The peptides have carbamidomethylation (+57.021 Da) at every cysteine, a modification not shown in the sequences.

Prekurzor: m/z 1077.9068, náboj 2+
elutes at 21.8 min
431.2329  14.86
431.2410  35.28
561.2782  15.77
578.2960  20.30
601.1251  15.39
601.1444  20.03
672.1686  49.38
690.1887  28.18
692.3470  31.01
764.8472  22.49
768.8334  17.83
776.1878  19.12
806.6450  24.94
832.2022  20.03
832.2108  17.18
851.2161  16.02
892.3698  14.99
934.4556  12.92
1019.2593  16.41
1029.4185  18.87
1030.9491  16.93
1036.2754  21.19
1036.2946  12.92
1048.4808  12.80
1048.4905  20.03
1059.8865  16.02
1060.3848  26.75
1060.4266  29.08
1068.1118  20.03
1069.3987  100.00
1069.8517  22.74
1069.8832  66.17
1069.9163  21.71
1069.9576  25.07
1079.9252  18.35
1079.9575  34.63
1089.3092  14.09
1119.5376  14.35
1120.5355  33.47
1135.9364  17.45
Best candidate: EY[+79.9663]MDACGEANNQNFQQR
Confidence in the match: 0.99
Modified residues: phosphorylation on Y2; Formula: C83H124N27O35PS2; Error: +2.7 ppm; Matched intensity: 41%; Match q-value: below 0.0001; Species: Homo sapiens; Neutral mass: 2153.799 Da; Order not shown by the fragments: E1-D4, C6-E8, N11-Q12, Q15-R17
Peak assignments:
431.2329,y3
561.2782,y4-NH3
578.2960,y4
601.1444,b4-H2O
672.1686,b5-H2O
690.1887,b5
692.3470,y5
768.8334,y13++
832.2022,b6-H2O
934.4556,y7
1036.2754,b8
1048.4905,y8
1069.3987,parent-NH3++
1089.3092,b9-H2O
1119.5376,y9

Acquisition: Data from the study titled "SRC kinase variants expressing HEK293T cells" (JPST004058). The sample originates from Homo sapiens. Sample conditions: strain: HEK293T; material: cell lysate; extract: TiO2 phosphopeptide enrichment. The digest was prepared with trypsin.